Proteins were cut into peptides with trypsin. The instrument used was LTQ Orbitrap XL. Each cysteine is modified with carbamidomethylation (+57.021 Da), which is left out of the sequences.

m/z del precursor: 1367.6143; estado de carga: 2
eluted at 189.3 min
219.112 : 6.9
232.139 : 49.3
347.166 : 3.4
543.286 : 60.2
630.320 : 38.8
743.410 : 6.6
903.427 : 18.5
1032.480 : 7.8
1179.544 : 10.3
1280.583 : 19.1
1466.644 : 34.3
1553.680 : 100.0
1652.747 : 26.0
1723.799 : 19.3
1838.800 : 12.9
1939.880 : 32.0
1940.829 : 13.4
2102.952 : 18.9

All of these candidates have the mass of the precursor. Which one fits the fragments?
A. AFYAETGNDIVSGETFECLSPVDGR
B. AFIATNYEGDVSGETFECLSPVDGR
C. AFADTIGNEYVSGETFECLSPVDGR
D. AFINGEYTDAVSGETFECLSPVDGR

The answer is D. Totals of matched b and y ions: 13 for A, 13 for B, 13 for C and 17 for D.

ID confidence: 99%
Assignments: y2 at 232.139; y3 at 347.166; y5 at 543.286; y6 at 630.320; y7 at 743.410; y8 at 903.427; y9 at 1032.480; y10 at 1179.544; y11 at 1280.583; y13 at 1466.644; y14 at 1553.680; y15 at 1652.747; y16 at 1723.799; y17 at 1838.800; y18 at 1939.880; y19 at 2102.952; b2 at 219.112